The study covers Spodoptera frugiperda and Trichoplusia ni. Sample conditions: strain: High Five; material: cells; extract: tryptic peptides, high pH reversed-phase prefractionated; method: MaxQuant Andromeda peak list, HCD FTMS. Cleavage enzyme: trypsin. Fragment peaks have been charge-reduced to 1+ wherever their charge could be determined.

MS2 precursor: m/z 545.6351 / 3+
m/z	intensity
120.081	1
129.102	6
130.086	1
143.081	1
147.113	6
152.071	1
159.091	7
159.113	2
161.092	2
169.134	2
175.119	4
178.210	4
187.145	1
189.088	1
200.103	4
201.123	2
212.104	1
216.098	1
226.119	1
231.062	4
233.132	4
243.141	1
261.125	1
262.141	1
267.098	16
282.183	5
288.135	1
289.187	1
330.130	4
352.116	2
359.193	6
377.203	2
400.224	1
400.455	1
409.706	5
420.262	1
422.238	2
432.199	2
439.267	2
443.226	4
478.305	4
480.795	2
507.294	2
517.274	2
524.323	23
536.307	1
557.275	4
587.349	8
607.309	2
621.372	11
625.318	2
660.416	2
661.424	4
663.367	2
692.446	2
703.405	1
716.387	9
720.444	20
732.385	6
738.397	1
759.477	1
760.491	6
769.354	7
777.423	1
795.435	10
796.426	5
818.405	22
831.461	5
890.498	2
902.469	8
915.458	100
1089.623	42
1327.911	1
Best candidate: NKPLAPVPPNFTPDK [near certain, 99%]
PTMs: none; Molecular formula: C76H119N19O21; Mass error: +0.4 ppm; Explained intensity: 52%
Matched peaks: y1+ (147.113), y2+ (262.141), y3+ (359.193), y5+ (607.309), y7+ (818.405), y7++ (409.706), y8+ (915.458), b5+ (524.323), b6+ (621.372), b7+ (720.444), y1-H2O+ (129.102), y1-NH3+ (130.086), b2-NH3+ (226.119), b5-NH3+ (507.294), a7+ (692.446), internal PN (212.104), internal PLA (282.183), internal PLAPV (478.305), internal PPNFT (557.275), Imm-F (120.081)